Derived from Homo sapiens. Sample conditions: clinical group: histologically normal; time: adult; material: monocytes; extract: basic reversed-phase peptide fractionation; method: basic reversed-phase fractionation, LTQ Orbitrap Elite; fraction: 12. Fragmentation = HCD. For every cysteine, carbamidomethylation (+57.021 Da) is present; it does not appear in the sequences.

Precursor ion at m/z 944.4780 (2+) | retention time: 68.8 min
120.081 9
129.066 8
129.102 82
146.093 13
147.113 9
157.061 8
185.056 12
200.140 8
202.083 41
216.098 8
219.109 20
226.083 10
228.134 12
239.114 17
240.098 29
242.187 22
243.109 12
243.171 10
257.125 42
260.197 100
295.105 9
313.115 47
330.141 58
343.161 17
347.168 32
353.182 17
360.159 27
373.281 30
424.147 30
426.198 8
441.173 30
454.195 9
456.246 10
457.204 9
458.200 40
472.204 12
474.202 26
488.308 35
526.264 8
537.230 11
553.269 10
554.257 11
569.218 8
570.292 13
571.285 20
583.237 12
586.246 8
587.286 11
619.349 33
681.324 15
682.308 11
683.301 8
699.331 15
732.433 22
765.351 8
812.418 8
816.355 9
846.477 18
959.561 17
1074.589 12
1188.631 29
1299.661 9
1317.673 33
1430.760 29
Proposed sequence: SNQQLENDLNLMDIKI
P(correct): 99%
Alternative assignments: none close
Modifications: none
Chemical formula: C79H134N22O29S
Mass error: +0.4 ppm
Intensity explained: 65%
Bond coverage: 13 of 15
Protein: Ras GTPase-activating-like protein IQGAP1 (IQGAP1, P46940)
Protein positions: 902-917
Species: Homo sapiens
Precursor neutral mass: 1886.941 Da
Order not fixed by the main ion series: S1-N2, K15-I16
Assigned peaks:
ion	m/z
b2-NH3	185.056
int. LN-CO	200.140
b2	202.083
int. LN	228.134
y2-H2O	242.187
int. NQ	243.109
y2-NH3	243.171
int. QQ	257.125
y2	260.197
b3-NH3	313.115
b3	330.141
int. NDL	343.161
int. LMD	360.159
y3	373.281
b4-NH3	441.173
int. DLNL	456.246
int. NDLN	457.204
b4	458.200
int. LEND	472.204
int. NLMD	474.202
y4	488.308
b5-H2O	553.269
b5-NH3	554.257
b5	571.285
y5	619.349
b6-NH3	683.301
y6	732.433
y7	846.477
y8	959.561
y9	1074.589
y10	1188.631
y11-H2O	1299.661
y11	1317.673
y12	1430.760